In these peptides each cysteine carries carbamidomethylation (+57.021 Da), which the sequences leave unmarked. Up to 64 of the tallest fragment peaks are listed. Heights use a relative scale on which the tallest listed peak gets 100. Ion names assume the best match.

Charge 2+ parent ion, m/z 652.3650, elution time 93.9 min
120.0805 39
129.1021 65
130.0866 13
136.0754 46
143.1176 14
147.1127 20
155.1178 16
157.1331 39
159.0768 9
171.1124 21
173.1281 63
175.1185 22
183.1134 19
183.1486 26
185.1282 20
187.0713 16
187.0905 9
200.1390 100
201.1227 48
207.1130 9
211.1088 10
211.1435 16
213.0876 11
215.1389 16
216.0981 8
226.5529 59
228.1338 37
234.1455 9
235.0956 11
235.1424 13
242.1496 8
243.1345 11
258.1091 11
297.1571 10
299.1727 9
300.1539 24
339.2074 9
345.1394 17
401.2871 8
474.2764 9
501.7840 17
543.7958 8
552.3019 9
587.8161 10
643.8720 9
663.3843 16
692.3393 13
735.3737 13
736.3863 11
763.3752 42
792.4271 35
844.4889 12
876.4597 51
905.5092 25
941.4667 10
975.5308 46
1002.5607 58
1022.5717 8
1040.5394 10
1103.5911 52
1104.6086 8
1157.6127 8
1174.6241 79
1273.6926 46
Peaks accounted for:
175.12,y1 +R
401.29,y3 +LL
663.38,y5 +FD
792.43,y6 +E
905.51,y7 +L
1002.56,y8 +P
501.78,y8²⁺
552.30,y9²⁺ +T
201.12,b2 +SL
543.80,y9-NH3²⁺
183.11,b2-H2O
173.13,a2
120.08,immonium F
Top hit: SLTPLEFDLLR (prob. 99%)
Mass error: -2.2 ppm; Cleavages seen: 7 of 10; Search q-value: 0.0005; From protein: Response regulator with CheY-like receiver domain and winged-helix DNA-binding domain (Ferpe_0080, H9U9P9); Protein's organism: Fervidobacterium pennivorans; Specificity: one end was not made by the enzyme; Order not fixed by the main ion series: S1-L2, F7-D8

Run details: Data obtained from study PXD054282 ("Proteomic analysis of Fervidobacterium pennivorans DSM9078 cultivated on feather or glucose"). Sample organism: Fervidobacterium pennivorans DSM 9078. The sample: strain: DSM 9078; genome: CP003260. The sample was digested using trypsin. Data acquired on Orbitrap Exploris 480.